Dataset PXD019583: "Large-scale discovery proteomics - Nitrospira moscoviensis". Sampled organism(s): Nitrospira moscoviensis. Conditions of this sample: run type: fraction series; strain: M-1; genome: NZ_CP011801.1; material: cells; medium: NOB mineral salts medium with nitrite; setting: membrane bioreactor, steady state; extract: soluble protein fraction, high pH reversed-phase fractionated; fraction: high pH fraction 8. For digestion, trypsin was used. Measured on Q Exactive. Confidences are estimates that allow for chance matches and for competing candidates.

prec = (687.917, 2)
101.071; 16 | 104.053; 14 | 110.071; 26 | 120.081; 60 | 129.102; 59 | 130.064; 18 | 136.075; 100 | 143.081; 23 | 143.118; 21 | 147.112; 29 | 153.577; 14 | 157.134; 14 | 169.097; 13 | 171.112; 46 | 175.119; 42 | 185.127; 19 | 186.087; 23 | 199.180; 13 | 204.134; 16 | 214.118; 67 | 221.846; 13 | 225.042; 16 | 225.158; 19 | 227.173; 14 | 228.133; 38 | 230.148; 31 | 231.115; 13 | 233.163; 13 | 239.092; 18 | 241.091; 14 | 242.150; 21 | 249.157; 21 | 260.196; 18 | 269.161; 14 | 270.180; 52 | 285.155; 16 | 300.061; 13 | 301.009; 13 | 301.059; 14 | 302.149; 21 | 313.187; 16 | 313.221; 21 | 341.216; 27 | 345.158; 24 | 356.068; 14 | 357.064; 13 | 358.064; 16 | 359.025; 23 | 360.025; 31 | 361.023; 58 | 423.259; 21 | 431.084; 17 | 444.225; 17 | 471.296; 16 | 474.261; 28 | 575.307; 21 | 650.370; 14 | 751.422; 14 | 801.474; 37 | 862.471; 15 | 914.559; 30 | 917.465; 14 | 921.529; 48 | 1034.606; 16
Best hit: LGVALGLTNLYLK, 99%
Modifications: none
Elemental formula: C65H111N15O17
Calculated mass: 1373.8282 Da
Matched intensity: 34%
Bond coverage: 8 of 12
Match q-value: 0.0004
Taxon: Nitrospira moscoviensis
Neutral mass: 1373.819 Da
Order not shown by the fragments: L1-G2, G6-L7, T8-L10
Labelled peaks: y(1) at 147.112 | y(2) at 260.196 | y(3) at 423.259 | y(6) at 751.422 | y(8) at 921.529 | y(9) at 1034.606 | b(2) at 171.112 | b(3) at 270.180 | b(4) at 341.216 | y(1)-H2O at 129.102 | a(2) at 143.118 | a(4) at 313.221 | internal-GVA at 228.133 | internal-ALG at 242.150 | Imm-Y at 136.075